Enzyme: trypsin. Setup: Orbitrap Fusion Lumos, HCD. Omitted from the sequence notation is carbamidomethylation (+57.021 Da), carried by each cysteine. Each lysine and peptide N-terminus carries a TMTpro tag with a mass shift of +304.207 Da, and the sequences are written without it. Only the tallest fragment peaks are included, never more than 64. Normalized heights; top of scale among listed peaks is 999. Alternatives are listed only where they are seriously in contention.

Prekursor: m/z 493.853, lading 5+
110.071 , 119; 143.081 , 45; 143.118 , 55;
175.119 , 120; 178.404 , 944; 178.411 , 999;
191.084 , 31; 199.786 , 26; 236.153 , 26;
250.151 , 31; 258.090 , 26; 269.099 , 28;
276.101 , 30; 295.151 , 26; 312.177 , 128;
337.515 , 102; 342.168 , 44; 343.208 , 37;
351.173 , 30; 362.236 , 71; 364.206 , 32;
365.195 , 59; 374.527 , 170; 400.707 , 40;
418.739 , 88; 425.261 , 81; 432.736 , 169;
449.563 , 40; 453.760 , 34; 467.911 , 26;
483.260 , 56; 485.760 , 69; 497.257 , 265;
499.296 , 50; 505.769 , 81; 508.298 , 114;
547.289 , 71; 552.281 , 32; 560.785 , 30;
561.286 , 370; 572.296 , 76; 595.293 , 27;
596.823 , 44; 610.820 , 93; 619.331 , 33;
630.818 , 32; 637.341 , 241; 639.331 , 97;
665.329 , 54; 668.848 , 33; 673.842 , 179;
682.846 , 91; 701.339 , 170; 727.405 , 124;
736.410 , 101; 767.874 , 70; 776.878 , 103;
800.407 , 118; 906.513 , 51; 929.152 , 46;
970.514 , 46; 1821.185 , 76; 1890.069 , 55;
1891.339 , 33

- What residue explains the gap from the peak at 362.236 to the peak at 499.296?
  Gap: 137.060 | Match: histidine (H) | Residue mass: 137.059

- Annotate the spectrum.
  175.119 (y1 +R) | 312.177 (y2 +H) | 425.261 (y3 +L) | 572.296 (y4 +M(ox)) | 701.339 (y5 +E) | 351.173 (y5²⁺) | 800.407 (y6 +V) | 400.707 (y6²⁺) | 970.514 (y8 +GL) | 485.760 (y8²⁺) | 362.236 (b1 +G) | 499.296 (b2 +H) | 250.151 (b2²⁺) | 727.405 (b4 +LD) | 364.206 (b4²⁺) | 432.736 (b5²⁺ +H) | 497.257 (b6²⁺ +E) | 561.286 (b7²⁺ +Q) | 374.527 (b7³⁺) | 610.820 (b8²⁺ +V) | 639.331 (b9²⁺ +G) | 682.846 (b10²⁺ +S) | 776.878 (b12²⁺ +MG) | 295.151 (y2-NH3) | 508.298 (y4-CH4SO) | 637.341 (y5-CH4SO) | 342.168 (y5-H2O²⁺) | 736.410 (y6-CH4SO) | 906.513 (y8-CH4SO) | 453.760 (y8-CH4SO²⁺) | 552.281 (b7-H2O²⁺) | 630.818 (b9-NH3²⁺) | 673.842 (b10-H2O²⁺) | 767.874 (b12-H2O²⁺) | 258.090 (GSM-H2O internal) | 276.101 (GSM internal) | 110.071 (immonium H)

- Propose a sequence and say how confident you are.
  GHLDHEQVGSMGLVEM(ox)LHR
Estimated probability: 99%

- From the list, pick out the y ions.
  y1, y2, y3, y4, y5, y6 and y8.

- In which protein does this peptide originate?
  WD repeat domain phosphoinositide-interacting protein 4 (WDR45, Q9Y484), residues 41 to 59.

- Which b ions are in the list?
  b1, b2, b4, b5, b6, b7, b8, b9, b10 and b12.

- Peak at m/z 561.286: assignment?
  At m/z 561.286 the ion is b7²⁺, which denotes the first 7 residues (GHLDHEQ), charge 2+.